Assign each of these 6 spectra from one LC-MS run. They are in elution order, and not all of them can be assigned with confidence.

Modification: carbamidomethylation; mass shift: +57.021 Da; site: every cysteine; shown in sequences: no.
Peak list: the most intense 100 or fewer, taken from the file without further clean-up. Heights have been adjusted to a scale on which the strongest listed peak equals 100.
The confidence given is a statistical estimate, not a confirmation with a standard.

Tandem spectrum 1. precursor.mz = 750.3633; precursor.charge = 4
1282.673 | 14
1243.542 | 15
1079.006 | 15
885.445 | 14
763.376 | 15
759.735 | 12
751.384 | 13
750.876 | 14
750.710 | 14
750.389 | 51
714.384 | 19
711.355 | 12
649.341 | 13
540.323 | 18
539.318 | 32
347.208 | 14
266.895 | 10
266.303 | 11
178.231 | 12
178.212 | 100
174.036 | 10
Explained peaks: 539.318 = y5, 714.384 = b5, 540.323 = y5 iso1, 885.445 = y16²⁺, 649.341 = y12²⁺
Hits:
* K(gg)EQTLQGAEEDEDLEGPPSYKPPTPK isolated at M+1 (prob. 0.55)
* none of these (prob. 0.45)

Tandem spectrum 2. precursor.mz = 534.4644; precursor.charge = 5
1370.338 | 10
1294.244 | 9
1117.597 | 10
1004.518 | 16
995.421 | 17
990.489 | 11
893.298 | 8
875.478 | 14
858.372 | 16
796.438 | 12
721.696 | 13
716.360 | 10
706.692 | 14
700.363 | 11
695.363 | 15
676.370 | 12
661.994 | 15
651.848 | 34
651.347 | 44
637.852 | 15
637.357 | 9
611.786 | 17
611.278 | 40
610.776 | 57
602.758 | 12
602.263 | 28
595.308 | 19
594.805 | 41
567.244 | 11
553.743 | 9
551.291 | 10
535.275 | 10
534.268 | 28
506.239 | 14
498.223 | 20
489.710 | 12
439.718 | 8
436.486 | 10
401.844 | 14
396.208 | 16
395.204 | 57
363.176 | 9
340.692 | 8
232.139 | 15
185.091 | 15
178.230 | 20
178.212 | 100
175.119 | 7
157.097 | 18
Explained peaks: 395.204 = y3, 610.776 = y10²⁺, 651.347 = b11²⁺, 594.805 = b10²⁺, 611.278 = y10²⁺ iso1, 651.848 = b11²⁺ iso1, 602.263 = y10-NH3²⁺, 498.223 = y8²⁺, 595.308 = b10²⁺ iso1, 157.097 = a2, 611.786 = y10²⁺ iso2, 396.208 = y3 iso1, 858.372 = y7, 232.139 = y2, 185.091 = b2, 506.239 = y4-NH3, 489.710 = y8-NH3²⁺, 716.360 = b12-NH3²⁺, 553.743 = y9-NH3²⁺, 363.176 = PQH internal, 175.119 = y1
Hits:
* SPLEK(gg)PHN(deam)GLLFPQHGDYQYGR (prob. 0.90)
Monoisotopic mass: 2667.2830 Da
Protein: Solute carrier family 35 member E1 (SLC35E1, Q96K37)
Position in protein: 363-384
Taxon: Homo sapiens

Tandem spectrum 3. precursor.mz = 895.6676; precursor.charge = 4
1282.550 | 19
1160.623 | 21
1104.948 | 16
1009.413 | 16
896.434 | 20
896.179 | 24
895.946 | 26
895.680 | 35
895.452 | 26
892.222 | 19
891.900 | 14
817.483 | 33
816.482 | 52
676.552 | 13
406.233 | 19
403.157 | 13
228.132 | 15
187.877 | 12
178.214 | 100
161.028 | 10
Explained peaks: 816.482 = y8, 817.483 = y8 iso1, 1160.623 = y11, 406.233 = y4, 1282.550 = b11, 228.132 = b2
Hits:
* INMPHEDCITALCFCNAEK(gg)SEQPTLVTASK isolated at M+1 (prob. 0.60)
* none of these (prob. 0.40)

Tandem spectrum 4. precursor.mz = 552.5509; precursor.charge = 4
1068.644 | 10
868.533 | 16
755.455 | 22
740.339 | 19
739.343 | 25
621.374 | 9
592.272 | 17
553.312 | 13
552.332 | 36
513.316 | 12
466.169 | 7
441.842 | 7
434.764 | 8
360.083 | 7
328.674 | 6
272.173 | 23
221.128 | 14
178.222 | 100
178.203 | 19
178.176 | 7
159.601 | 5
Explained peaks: 739.343 = b5, 272.173 = y2, 755.455 = y5, 592.272 = b4, 868.533 = y6, 513.316 = y4, 1068.644 = y8, 434.764 = y6²⁺
Hits:
* K(gg)YDAFLASESLIK(gg)QIPR (prob. 0.40)
* none of these (prob. 0.60)

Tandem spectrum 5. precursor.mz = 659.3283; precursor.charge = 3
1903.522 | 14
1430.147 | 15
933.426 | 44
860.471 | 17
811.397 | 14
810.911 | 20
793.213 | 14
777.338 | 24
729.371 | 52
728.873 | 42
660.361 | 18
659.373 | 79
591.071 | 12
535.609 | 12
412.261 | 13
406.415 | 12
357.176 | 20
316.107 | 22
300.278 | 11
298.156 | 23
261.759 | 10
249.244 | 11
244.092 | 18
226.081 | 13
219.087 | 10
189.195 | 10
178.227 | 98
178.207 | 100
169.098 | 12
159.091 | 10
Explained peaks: 729.371 = y12²⁺ iso1, 933.426 = y8, 728.873 = y12²⁺, 777.338 = y6, 316.107 = y2, 357.176 = b3, 244.092 = b2, 226.081 = b2-H2O
Hits:
* QDLYPALK(gg)GVNTVFHC (prob. 0.90)
Monoisotopic mass: 1974.9622 Da
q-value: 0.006
Protein: Sterol-4-alpha-carboxylate 3-dehydrogenase, decarboxylating (NSDHL, Q15738)
Position in protein: 89-104
Taxon: Homo sapiens

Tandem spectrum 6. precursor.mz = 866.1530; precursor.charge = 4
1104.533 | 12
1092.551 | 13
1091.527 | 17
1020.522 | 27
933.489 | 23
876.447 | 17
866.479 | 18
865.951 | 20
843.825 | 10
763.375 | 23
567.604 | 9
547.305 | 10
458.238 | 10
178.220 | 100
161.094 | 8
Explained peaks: 1020.522 = y9, 763.375 = y6, 933.489 = y8, 547.305 = y4, 458.238 = y8-H2O²⁺
Hits:
* FEDVVNQSSPK(gg)NCTVYCGGIASGLTDQLMR isolated at M+1 (prob. 0.50)
* none of these (prob. 0.50)

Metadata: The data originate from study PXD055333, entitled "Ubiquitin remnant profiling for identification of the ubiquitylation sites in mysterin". Source species: Homo sapiens. Sample details: strain: HEK293T; material: cells; extract: K-ε-GG ubiquitin remnant peptide enrichment. The sample was digested using trypsin. Instrument used: Orbitrap Fusion Lumos. Fragmentation used: HCD.